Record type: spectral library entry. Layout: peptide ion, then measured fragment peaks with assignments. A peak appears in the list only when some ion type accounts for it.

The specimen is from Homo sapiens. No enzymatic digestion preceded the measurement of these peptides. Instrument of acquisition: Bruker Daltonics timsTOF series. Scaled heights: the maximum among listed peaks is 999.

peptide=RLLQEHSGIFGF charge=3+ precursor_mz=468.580
370.171 35 y(3)
389.218 91 b(6) 2+
483.337 22 a(4)
511.332 82 b(4)
612.378 71 a(5)
624.311 41 y(11) 2+
640.373 280 b(5)
777.433 160 b(6)
836.462 49 a(7)
846.446 86 b(7)-H2O
864.465 113 b(7)
903.474 351 b(8)-H2O
921.490 972 b(8)
1016.562 16 b(9)-H2O
1034.564 999 b(9)
1153.636 141 a(10)
1181.626 247 b(10)
1238.654 306 b(11)
Conf.: 0.99

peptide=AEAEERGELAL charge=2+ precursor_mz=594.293
658.391 60 y(6)
686.312 64 b(6)
743.326 101 b(7)
787.426 247 y(7)
844.377 188 a(8)
872.366 825 b(8)
916.472 404 y(8)
957.468 512 a(9)
985.455 957 b(9)
987.506 999 y(9)
1028.497 149 a(10)
1056.490 505 b(10)
Conf.: 0.99

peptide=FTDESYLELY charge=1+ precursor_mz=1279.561
424.216 70 y(3)
537.293 59 y(4)
580.220 68 b(5)
700.346 53 y(5)
715.297 84 a(6)
725.272 302 b(6)-H2O
743.288 307 b(6)
744.281 53 b(6) M+1
787.394 53 y(6)
828.373 100 a(7)
838.344 396 b(7)-H2O
856.368 576 b(7)
957.415 122 a(8)
967.404 495 b(8)-H2O
985.407 999 b(8)
1080.492 308 b(9)-H2O
1098.492 784 b(9)
Conf.: 0.99

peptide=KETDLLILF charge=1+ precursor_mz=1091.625
342.194 13 int DLL
443.248 29 int TDLL
474.215 93 b(4)
569.287 64 b(5)-H2O
587.296 162 b(5)
672.389 128 a(6)
682.370 36 b(6)-H2O
700.382 483 b(6)
785.469 132 a(7)
795.456 64 b(7)-H2O
813.466 999 b(7)
908.546 62 b(8)-H2O
926.554 507 b(8)
Conf.: 0.99

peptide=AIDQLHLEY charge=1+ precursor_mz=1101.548
428.208 135 b(4)
513.298 113 a(5)
524.266 71 b(5)-NH3
541.292 166 b(5)
543.239 61 y(4)-H2O
561.258 435 y(4)
650.351 342 a(6)
674.342 123 y(5)
678.350 987 b(6)
763.439 218 a(7)
773.424 28 b(7)-H2O
785.384 38 y(6)-NH3
791.436 999 b(7)
802.410 81 y(6)
892.484 34 a(8)
917.436 207 y(7)
920.479 922 b(8)
1083.535 70 precursor-H2O
Conf.: 0.99